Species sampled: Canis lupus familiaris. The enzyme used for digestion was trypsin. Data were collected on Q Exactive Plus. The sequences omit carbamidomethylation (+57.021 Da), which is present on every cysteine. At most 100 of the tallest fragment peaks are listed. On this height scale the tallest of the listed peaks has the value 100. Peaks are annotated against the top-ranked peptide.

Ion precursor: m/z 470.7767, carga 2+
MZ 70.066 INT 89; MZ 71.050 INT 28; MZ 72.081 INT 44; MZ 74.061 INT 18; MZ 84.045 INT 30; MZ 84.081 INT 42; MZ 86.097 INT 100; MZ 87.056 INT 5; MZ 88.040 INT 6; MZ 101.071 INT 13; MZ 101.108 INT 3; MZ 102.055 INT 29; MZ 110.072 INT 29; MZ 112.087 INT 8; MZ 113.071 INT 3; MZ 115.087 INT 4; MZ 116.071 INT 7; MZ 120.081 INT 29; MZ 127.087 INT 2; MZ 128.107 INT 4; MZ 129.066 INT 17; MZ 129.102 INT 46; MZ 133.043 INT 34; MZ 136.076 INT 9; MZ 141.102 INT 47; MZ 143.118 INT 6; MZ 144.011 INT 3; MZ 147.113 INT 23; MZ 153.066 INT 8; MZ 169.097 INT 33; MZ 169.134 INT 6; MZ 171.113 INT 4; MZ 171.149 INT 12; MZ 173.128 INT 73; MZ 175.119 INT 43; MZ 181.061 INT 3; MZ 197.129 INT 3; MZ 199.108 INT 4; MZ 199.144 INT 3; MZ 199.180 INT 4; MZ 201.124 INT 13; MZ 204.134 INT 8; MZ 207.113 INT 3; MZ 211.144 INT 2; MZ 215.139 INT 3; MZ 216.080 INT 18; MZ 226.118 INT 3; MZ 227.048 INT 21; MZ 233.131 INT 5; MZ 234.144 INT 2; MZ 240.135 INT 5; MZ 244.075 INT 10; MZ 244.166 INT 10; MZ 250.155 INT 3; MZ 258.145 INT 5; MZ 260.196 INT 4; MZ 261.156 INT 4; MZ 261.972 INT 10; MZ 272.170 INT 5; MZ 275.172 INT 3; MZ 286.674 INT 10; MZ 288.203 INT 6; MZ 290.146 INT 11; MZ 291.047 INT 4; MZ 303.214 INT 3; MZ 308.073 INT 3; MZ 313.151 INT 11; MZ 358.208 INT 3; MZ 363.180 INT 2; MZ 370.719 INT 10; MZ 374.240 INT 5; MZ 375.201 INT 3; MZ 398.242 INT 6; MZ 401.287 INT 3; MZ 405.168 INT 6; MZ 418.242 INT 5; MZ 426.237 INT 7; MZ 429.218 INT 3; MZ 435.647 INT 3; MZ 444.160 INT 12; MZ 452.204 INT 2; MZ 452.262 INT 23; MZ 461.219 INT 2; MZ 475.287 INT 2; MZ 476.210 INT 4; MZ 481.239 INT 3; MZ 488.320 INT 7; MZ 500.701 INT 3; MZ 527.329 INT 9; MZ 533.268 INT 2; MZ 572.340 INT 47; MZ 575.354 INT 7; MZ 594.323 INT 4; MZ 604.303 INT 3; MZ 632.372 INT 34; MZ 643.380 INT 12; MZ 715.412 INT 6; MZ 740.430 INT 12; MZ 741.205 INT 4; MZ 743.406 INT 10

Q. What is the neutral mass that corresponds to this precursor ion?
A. The value is 939.539 Da, the product of (m/z − 1.00728) and 2.

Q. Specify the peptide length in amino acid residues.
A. 9 residues in total.

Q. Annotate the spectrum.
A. y1 at 147.113 | y2 at 260.196 | y3 at 374.240 | y4 at 475.287 | y5 at 572.340 | y5 2+ at 286.674 | y6 at 643.380 | y7 at 740.430 | y7 2+ at 370.719 | b2 at 201.124 | y1-H2O at 129.102 | a1 at 74.061 | a2 at 173.128 | internal PTN at 313.151 | internal PTNL at 426.237 | internal PAPTN at 481.239 | internal PAPTNL at 594.323 | P immonium at 70.066 | V immonium at 72.081 | K-NH3 immonium at 84.081 | L/I immonium at 86.097 | N immonium at 87.056 | K immonium at 101.108

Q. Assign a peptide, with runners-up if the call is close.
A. TVPAPTNLK
Estimated probability: 99%

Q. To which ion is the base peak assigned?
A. For m/z 86.097, the assignment is L/I immonium: the immonium ion of leucine or isoleucine.

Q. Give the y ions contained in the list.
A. y1, y2, y3, y4, y5, y6 and y7.